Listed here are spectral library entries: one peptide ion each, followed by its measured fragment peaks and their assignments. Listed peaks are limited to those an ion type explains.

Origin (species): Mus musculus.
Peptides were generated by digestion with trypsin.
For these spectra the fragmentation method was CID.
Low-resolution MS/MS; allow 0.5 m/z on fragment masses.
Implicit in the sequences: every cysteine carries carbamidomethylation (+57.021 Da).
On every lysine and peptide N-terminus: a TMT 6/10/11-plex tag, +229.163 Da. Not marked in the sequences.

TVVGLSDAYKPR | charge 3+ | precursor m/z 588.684
272.11 3 y(2)
430.24 3 b(2)
432.26 100 y(5)++
529.18 5 b(3)
559.16 6 b(9)-H2O++
582.52 27 precursor-H2O+++
618.18 8 y(9)++
667.87 5 y(10)++
699.22 3 b(5)
717.45 7 y(11)++
746.80 18 b(10)++
901.21 31 b(7)
902.25 6 b(7) isotope
Match probability: 0.99

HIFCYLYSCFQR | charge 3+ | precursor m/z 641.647
394.42 17 b(4)++
430.77 13 y(6)++
450.08 5 y(3)
475.97 73 b(5)++
480.08 4 b(2)
487.14 5 y(7)++
532.43 100 b(6)++
568.91 8 y(8)++
610.10 17 y(4)
611.13 8 y(4) isotope
613.72 31 b(7)++
627.32 9 b(3)
635.73 21 precursor-H2O+++
648.42 10 b(8)-H2O++ or y(9)++
657.40 16 b(8)++
697.08 43 y(5)
698.15 15 y(5) isotope
737.43 4 b(9)++
860.28 51 y(6)
861.34 18 y(6) isotope
875.30 15 b(11)++
950.38 7 b(5)
973.16 10 y(7)
974.14 6 y(7) isotope
1063.37 6 b(6)
Match probability: 0.99